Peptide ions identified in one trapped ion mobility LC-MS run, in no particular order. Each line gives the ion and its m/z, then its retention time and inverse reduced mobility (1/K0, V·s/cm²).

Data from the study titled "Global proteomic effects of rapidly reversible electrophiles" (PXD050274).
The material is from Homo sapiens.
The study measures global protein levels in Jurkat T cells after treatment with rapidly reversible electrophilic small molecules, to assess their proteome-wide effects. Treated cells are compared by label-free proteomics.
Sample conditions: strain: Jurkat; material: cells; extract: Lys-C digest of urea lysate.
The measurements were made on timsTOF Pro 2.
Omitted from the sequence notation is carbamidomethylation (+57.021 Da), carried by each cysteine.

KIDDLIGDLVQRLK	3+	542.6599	44.4	0.846
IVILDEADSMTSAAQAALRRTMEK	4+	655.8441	44.7	0.916
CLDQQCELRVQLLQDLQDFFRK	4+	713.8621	50.2	0.942
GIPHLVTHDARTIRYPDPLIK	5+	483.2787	29.2	0.822
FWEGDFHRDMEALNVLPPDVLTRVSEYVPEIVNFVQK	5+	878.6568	55.8	1.076
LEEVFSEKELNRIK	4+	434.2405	28.3	0.739
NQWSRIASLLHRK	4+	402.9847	29.9	0.739
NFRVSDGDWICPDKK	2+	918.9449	28.0	1.101
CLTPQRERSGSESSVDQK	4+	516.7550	14.4	0.810
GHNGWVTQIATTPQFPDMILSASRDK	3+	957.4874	40.5	0.998
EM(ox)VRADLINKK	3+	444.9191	17.9	0.737
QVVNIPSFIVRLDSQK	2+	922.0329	41.3	1.144
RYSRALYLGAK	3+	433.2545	19.8	0.816
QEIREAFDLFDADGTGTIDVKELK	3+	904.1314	39.8	1.133
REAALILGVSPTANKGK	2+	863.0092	25.2	1.152
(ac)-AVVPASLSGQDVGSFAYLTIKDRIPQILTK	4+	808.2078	49.7	1.031
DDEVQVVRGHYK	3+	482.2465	19.6	0.774
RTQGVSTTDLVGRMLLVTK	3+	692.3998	36.6	0.974
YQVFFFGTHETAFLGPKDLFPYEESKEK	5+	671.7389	42.5	0.957
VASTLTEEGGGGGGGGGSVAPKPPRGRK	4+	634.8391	17.7	0.926
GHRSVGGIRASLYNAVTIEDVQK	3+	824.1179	28.6	0.973
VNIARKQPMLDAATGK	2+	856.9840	21.6	1.099
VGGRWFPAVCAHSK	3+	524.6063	25.6	0.840
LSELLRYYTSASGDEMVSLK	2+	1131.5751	38.2	1.271
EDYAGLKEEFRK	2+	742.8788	23.3	1.020
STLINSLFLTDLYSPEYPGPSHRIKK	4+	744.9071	40.1	0.963
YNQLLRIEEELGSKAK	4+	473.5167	33.5	0.791
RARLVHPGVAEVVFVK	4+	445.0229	25.8	0.829
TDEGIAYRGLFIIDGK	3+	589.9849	38.6	0.813